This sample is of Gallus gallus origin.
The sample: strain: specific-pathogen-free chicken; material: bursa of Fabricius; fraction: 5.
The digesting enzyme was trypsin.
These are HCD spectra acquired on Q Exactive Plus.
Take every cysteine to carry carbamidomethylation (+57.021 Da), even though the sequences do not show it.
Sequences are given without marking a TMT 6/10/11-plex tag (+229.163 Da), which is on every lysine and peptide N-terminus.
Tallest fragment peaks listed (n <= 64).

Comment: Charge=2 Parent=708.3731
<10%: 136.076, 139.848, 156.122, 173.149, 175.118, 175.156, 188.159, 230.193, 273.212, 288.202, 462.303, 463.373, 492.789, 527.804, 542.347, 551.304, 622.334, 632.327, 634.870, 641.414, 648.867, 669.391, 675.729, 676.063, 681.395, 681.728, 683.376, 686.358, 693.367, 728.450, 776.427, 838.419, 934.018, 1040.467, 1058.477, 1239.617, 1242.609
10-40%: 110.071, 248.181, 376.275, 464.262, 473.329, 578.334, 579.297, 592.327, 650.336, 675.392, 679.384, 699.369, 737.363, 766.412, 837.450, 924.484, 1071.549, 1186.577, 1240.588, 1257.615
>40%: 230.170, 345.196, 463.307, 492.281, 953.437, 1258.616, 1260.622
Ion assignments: 376.275 y1+ +K, 463.307 y2+ +S, 578.334 y3+ +D, 679.384 y4+ +T, 766.412 y5+ +S, 837.450 y6+ +A, 924.484 y7+ +S, 1071.549 y8+ +F, 345.196 b1+ +D, 579.297 b3+ +FS, 650.336 b4+ +A, 737.363 b5+ +S, 838.419 b6+ +T, 953.437 b7+ +D, 1040.467 b8+ +S, 632.327 b4-H2O+, 551.304 a3+, 699.369 p-H2O++, 230.170 cleaved tag
Candidate: DFSASTDSK, very high, 99%
Modifications: only the fixed ones | Calculated monoisotopic mass: 1414.7346 Da | Bonds covered: 8 of 8 | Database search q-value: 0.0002 | Species: Gallus gallus